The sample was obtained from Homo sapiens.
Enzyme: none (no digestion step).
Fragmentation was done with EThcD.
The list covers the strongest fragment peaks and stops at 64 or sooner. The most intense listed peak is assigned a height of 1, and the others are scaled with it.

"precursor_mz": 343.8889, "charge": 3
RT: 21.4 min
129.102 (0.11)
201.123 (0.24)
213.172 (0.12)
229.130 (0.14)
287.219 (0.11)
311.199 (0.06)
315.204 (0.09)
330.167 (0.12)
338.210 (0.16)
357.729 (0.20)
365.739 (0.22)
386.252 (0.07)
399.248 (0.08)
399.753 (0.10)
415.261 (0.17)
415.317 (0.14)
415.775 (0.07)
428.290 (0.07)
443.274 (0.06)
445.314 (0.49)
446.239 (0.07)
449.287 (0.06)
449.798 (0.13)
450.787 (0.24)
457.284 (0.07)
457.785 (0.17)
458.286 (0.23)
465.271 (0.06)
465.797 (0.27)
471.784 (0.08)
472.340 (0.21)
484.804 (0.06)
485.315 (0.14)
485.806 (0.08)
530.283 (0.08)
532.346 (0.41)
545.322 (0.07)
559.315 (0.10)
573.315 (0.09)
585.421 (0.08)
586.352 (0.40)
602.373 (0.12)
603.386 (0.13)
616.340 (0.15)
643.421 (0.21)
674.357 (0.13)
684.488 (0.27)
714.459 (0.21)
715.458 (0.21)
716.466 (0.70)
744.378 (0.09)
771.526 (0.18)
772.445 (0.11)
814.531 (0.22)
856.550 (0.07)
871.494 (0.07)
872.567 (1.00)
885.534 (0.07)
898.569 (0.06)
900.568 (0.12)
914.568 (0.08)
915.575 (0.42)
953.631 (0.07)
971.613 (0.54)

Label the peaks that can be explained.
872.567: c8, 716.466: c7, 445.314: c4, 915.575: z8+H, 532.346: c5, 586.352: b6, 465.797: y8++, 201.123: b2, 814.531: z7+H, 365.739: y6++, 715.458: z6+H, 714.459: z6, 357.729: z6++, 457.785: z8++, 338.210: prec-NH3+++, 603.386: c6, 602.373: y5, 315.204: z2, 914.568: z8, 428.290: b4, 457.284: y8-NH3++

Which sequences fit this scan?
- VTVKSAIRR (firm, 99%)

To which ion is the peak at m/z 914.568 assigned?
m/z 914.568 is z8: the last 8 residues (TVKSAIRR), charge 1+.

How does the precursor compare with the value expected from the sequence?
The expected m/z is 343.8891, making the error -0.6 ppm.